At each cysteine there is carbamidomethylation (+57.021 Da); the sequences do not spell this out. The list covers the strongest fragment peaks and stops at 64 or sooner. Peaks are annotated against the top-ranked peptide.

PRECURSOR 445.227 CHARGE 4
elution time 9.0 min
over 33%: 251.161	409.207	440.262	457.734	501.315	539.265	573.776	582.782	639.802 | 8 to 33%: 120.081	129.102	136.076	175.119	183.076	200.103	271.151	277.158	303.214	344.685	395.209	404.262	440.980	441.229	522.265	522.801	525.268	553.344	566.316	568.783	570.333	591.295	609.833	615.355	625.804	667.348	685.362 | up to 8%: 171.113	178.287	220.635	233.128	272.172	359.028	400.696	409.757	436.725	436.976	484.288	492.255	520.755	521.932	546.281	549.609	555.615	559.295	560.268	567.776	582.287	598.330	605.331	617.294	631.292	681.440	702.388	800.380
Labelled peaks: 175.119 y(1); 183.076 b(2)-NH3; 200.103 b(2); 220.635 y(4)^2; 272.172 y(2); 409.757 y(7)^2; 440.262 y(4); 522.801 y(9)^2; 553.344 y(5); 566.316 y(10)^2; 609.833 y(11)^2; 667.348 y(12)^2; 681.440 y(6)
Candidate peptides:
- AQSGTDSSPEHKIPAPR (prob. 0.99)
Modifications: none
Molecular formula: C74H120N24O27
Theoretical neutral mass: 1776.8755 Da
Cleavages seen: 11 of 16
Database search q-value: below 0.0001
Source protein: Serine/arginine repetitive matrix protein 2 (Srrm2, Q8BTI8)
Position in protein: 1570-1586
Taxon: Mus musculus
Neutral mass: 1776.879 Da

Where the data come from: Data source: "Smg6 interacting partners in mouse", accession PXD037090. Species: Mus musculus. The digest was prepared with trypsin. Fragment spectra were generated by HCD and measured on LTQ Orbitrap Elite.